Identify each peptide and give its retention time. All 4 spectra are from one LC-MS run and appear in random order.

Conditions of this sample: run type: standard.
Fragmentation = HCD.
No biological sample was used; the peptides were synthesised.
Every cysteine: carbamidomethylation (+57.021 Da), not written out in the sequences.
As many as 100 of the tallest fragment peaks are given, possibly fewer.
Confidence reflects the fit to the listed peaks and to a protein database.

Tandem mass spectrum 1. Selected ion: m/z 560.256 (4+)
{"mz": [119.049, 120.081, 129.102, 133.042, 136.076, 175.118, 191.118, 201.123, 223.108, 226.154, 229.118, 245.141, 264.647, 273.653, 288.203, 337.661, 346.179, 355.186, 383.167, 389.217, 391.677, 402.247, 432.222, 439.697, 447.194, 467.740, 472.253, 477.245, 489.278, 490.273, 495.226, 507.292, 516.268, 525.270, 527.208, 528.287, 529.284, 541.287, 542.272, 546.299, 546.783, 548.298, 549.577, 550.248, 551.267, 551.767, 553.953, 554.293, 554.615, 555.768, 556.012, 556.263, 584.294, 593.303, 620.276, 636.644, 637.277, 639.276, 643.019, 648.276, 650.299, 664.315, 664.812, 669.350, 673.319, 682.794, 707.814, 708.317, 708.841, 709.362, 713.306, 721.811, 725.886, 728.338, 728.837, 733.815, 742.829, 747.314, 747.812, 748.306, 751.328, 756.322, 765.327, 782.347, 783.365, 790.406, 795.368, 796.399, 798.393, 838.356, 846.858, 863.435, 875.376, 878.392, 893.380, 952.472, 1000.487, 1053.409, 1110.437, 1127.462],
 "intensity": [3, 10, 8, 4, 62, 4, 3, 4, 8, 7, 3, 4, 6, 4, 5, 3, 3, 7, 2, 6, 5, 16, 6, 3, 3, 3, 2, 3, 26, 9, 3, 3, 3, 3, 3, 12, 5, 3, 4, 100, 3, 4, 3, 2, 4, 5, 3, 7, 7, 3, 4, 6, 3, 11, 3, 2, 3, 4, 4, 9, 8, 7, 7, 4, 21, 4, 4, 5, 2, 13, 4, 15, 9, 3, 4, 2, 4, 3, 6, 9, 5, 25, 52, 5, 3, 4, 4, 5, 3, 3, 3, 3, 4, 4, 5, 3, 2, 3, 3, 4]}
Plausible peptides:
1) KPYTCDQCGKGFSYGSNLR	0.99
Marked peaks:
m/z 175.118: y(1) +R
m/z 288.203: y(2) +L
m/z 402.247: y(3) +N
m/z 489.278: y(4) +S
m/z 245.141: y(4)++
m/z 546.299: y(5) +G
m/z 273.653: y(5)++
m/z 709.362: y(6) +Y
m/z 355.186: y(6)++
m/z 796.399: y(7) +S
m/z 1000.487: y(9) +GF
m/z 593.303: y(11)++ +GK
m/z 673.319: y(12)++ +C
m/z 226.154: b(2) +KP
m/z 389.217: b(3) +Y
m/z 490.273: b(4) +T
m/z 650.299: b(5) +C
m/z 765.327: b(6) +D
m/z 383.167: b(6)++
m/z 893.380: b(7) +Q
m/z 447.194: b(7)++
m/z 1053.409: b(8) +C
m/z 527.208: b(8)++
m/z 1110.437: b(9) +G
m/z 648.276: b(11)++ +KG
m/z 721.811: b(12)++ +F
m/z 846.858: b(14)++ +SY
m/z 875.376: b(15)++ +G
m/z 528.287: y(5)-H2O
m/z 264.647: y(5)-H2O++
m/z 346.179: y(6)-H2O++
m/z 584.294: y(11)-H2O++
m/z 664.315: y(12)-H2O++
m/z 664.812: y(12)-NH3++
m/z 728.338: y(13)-H2O++
m/z 728.837: y(13)-NH3++
m/z 472.253: b(4)-H2O
m/z 747.314: b(6)-H2O
m/z 748.306: b(6)-NH3
m/z 639.276: b(11)-H2O++
m/z 713.306: b(12)-NH3++
m/z 756.322: b(13)-H2O++
m/z 838.356: b(14)-NH3++
m/z 120.081: Imm-F
m/z 133.042: Imm-C(cam)
m/z 136.076: Imm-Y
Elution time: 25.1 minutes

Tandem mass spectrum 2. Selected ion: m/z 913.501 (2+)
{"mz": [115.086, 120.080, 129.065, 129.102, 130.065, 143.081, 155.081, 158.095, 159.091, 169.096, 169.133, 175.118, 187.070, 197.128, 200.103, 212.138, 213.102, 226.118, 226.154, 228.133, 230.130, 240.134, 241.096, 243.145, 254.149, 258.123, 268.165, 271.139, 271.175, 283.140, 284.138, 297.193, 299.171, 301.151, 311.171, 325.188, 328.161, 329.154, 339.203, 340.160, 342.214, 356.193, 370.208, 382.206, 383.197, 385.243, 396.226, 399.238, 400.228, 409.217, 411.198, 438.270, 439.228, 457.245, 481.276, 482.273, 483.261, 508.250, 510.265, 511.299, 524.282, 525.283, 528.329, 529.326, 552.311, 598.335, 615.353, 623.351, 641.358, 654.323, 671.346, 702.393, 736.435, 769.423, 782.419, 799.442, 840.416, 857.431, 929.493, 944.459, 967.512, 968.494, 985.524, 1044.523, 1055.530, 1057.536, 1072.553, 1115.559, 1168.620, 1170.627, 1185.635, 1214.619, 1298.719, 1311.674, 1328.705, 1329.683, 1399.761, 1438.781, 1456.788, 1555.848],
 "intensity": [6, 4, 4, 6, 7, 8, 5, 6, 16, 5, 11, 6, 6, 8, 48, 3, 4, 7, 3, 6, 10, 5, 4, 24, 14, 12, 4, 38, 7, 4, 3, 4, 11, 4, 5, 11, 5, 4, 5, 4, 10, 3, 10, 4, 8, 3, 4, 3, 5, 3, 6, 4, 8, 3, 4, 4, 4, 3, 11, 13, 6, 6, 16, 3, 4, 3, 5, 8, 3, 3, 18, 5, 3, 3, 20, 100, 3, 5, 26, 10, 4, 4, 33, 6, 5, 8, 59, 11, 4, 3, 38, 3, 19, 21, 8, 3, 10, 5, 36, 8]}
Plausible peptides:
1) AAGAVGTLLSWPSSPRAGK	0.99
Marked peaks:
m/z 528.329: y(5)
m/z 615.353: y(6) +S
m/z 702.393: y(7) +S
m/z 799.442: y(8) +P
m/z 985.524: y(9) +W
m/z 1072.553: y(10) +S
m/z 1185.635: y(11) +L
m/z 1298.719: y(12) +L
m/z 1399.761: y(13) +T
m/z 1456.788: y(14) +G
m/z 1555.848: y(15) +V
m/z 143.081: b(2) +AA
m/z 200.103: b(3) +G
m/z 271.139: b(4) +A
m/z 370.208: b(5) +V
m/z 641.358: b(8) +GTL
m/z 129.102: y(1)-H2O
m/z 511.299: y(5)-NH3
m/z 598.335: y(6)-NH3
m/z 782.419: y(8)-NH3
m/z 967.512: y(9)-H2O
m/z 968.494: y(9)-NH3
m/z 1055.530: y(10)-NH3
m/z 1168.620: y(11)-NH3
m/z 1438.781: y(14)-H2O
m/z 769.423: y(15)-H2O++
m/z 409.217: b(6)-H2O
m/z 510.265: b(7)-H2O
m/z 623.351: b(8)-H2O
m/z 736.435: b(9)-H2O
m/z 115.086: a(2)
m/z 243.145: a(4)
m/z 342.214: a(5)
m/z 129.065: AG internal
m/z 228.133: GAV internal
m/z 284.138: WP internal
m/z 299.171: AGAV internal
m/z 385.243: GTLL internal
m/z 159.091: Imm-W
Elution time: 42.4 minutes

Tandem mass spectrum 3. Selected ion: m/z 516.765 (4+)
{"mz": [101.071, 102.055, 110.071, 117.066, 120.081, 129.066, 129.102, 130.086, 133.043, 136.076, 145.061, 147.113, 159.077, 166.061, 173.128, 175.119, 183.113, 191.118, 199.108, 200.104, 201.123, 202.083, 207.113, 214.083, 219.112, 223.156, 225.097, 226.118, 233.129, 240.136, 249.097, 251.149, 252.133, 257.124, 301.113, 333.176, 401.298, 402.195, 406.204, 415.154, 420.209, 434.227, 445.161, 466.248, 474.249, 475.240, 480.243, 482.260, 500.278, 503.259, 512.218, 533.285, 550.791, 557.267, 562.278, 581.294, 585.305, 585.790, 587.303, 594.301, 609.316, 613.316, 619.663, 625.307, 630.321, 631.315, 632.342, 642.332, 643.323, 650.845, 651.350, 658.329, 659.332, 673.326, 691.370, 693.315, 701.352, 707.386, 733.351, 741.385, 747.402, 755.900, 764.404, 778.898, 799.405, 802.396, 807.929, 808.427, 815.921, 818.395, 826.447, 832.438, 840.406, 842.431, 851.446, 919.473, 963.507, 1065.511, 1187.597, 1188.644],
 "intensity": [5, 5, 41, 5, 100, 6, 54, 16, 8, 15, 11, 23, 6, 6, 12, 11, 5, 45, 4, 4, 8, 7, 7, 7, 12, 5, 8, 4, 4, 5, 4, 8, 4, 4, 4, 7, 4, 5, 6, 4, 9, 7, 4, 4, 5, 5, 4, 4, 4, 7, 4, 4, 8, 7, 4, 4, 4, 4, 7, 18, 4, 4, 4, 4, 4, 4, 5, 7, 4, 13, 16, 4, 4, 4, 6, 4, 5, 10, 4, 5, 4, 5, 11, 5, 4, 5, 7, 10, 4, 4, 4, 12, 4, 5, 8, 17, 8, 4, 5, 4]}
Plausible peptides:
1) AFSGSSNLLSHHRIHSGEK	0.99
Marked peaks:
m/z 147.113: y(1) +K
m/z 333.176: y(3) +GE
m/z 420.209: y(4) +S
m/z 557.267: y(5) +H
m/z 826.447: y(7) +RI
m/z 963.507: y(8) +H
m/z 482.260: y(8)++
m/z 550.791: y(9)++ +H
m/z 1187.597: y(10) +S
m/z 594.301: y(10)++
m/z 650.845: y(11)++ +L
m/z 434.227: y(11)+++
m/z 707.386: y(12)++ +L
m/z 764.404: y(13)++ +N
m/z 807.929: y(14)++ +S
m/z 851.446: y(15)++ +S
m/z 219.112: b(2) +AF
m/z 503.259: b(14)+++
m/z 129.102: y(1)-H2O
m/z 130.086: y(1)-NH3
m/z 402.195: y(4)-H2O
m/z 808.427: y(7)-H2O
m/z 585.305: y(10)-H2O++
m/z 585.790: y(10)-NH3++
m/z 642.332: y(11)-NH3++
m/z 755.900: y(13)-NH3++
m/z 799.405: y(14)-NH3++
m/z 842.431: y(15)-H2O++
m/z 191.118: a(2)
m/z 117.066: SG-CO internal
m/z 145.061: SG internal
m/z 173.128: LS-CO internal
m/z 183.113: LS-H2O internal
m/z 201.123: LS internal
m/z 202.083: SN internal
m/z 223.156: IH-CO internal
m/z 225.097: SH internal
m/z 251.149: IH internal
m/z 475.240: LSHH internal
m/z 102.055: Imm-E
m/z 110.071: Imm-H
m/z 120.081: Imm-F
m/z 651.350: y(11)++ iso1
Elution time: 20.8 minutes

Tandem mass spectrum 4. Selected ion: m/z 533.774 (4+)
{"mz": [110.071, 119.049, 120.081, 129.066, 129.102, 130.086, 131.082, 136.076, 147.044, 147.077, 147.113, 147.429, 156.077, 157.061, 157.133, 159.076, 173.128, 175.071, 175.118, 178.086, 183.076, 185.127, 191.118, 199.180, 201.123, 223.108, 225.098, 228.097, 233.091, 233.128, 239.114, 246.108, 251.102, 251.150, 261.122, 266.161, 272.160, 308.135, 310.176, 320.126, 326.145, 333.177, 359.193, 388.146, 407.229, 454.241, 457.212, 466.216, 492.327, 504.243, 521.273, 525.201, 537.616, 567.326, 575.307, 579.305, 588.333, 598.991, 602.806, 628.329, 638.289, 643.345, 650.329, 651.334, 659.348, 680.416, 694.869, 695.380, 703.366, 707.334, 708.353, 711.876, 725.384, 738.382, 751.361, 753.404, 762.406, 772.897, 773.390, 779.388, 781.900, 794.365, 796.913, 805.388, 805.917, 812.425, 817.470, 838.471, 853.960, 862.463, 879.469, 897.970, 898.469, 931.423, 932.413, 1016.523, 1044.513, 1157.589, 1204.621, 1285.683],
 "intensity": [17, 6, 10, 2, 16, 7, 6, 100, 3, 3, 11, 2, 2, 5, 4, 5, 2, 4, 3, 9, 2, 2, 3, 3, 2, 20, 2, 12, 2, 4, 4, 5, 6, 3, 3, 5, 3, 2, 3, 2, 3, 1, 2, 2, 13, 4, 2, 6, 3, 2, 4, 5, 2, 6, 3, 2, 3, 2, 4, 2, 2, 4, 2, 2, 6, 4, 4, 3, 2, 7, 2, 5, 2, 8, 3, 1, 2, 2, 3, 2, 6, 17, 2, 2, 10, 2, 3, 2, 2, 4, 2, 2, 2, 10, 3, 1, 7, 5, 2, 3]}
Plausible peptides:
1) YSSALSTHKIIHSGENPYK	0.99
Marked peaks:
m/z 147.113: y(1) +K
m/z 310.176: y(2) +Y
m/z 407.229: y(3) +P
m/z 521.273: y(4) +N
m/z 707.334: y(6) +GE
m/z 794.365: y(7) +S
m/z 931.423: y(8) +H
m/z 466.216: y(8)++
m/z 1044.513: y(9) +I
m/z 1157.589: y(10) +I
m/z 579.305: y(10)++
m/z 1285.683: y(11) +K
m/z 643.345: y(11)++
m/z 711.876: y(12)++ +H
m/z 762.406: y(13)++ +T
m/z 805.917: y(14)++ +S
m/z 537.616: y(14)+++
m/z 862.463: y(15)++ +L
m/z 575.307: y(15)+++
m/z 897.970: y(16)++ +A
m/z 598.991: y(16)+++
m/z 251.102: b(2) +YS
m/z 129.102: y(1)-H2O
m/z 130.086: y(1)-NH3
m/z 147.077: y(2)-NH3++
m/z 457.212: y(8)-H2O++
m/z 703.366: y(12)-NH3++
m/z 753.404: y(13)-H2O++
m/z 796.913: y(14)-H2O++
m/z 853.960: y(15)-NH3++
m/z 233.091: b(2)-H2O
m/z 320.126: b(3)-H2O
m/z 504.243: b(5)-H2O
m/z 223.108: a(2)
m/z 131.082: SA-CO internal
m/z 157.061: SS-H2O internal
m/z 157.133: AL-CO internal
m/z 159.076: SA internal
m/z 173.128: LS-CO internal
m/z 175.071: SS internal
m/z 185.127: AL internal
m/z 201.123: LS internal
m/z 225.098: HS internal
m/z 228.097: SSA-H2O internal
m/z 233.128: PY-CO internal
m/z 239.114: TH internal
m/z 246.108: SSA internal
m/z 251.150: IH internal
m/z 261.122: PY internal
m/z 266.161: HK internal
m/z 272.160: SAL internal
m/z 308.135: STH-H2O internal
m/z 326.145: STH internal
m/z 359.193: SSAL internal
m/z 388.146: SGEN internal
m/z 454.241: STHK internal
m/z 492.327: HKII internal
m/z 110.071: Imm-H
m/z 136.076: Imm-Y
m/z 898.469: y(16)++ iso1
Elution time: 23.3 minutes